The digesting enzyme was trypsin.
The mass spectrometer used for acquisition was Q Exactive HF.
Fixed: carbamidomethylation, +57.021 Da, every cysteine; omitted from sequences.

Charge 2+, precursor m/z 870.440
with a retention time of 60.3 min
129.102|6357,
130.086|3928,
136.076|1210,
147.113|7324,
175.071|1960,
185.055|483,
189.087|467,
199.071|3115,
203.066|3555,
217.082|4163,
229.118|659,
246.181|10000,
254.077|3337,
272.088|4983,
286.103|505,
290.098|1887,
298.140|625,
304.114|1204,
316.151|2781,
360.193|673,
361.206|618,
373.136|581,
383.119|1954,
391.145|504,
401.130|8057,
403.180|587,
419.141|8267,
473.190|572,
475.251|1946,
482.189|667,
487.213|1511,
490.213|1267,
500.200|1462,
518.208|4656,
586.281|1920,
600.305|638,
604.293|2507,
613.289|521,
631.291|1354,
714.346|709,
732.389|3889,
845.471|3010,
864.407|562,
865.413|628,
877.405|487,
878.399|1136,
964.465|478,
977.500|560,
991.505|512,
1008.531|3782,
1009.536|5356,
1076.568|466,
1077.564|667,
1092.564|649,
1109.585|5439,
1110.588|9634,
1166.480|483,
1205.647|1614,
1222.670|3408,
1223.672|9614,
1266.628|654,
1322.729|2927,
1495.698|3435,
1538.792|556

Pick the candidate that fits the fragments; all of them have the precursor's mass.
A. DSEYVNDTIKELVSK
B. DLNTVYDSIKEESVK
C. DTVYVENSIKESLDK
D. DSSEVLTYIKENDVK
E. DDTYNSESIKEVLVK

Candidate D.

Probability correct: 99%
Peak annotations:
y(2) 246.181
b(4) 419.141
b(4)-H2O 401.130
y(1) 147.113
y(1)-H2O 129.102
y(9) 1109.585
b(3)-H2O 272.088
b(5) 518.208
internal SE 217.082
y(1)-NH3 130.086
y(6) 732.389
y(8) 1008.531
b(2) 203.066
y(10) 1222.670
internal SE-H2O 199.071
y(7) 845.471
internal SEV 316.151
y(5) 604.293
a(2) 175.071
y(4) 475.251
y(5)-H2O 586.281
b(3) 290.098
y(10)-NH3 1205.647
internal KEND 487.213
b(5)-H2O 500.200
b(6) 631.291
a(5) 490.213
imm Y 136.076
internal SSE 304.114
internal EV 229.118
y(9)-NH3 1092.564
internal SEV-H2O 298.140
y(3) 361.206
internal SSEV 403.180
y(8)-NH3 991.505
internal SSE-H2O 286.103
a(4) 391.145
b(2)-H2O 185.055
internal SE-CO 189.087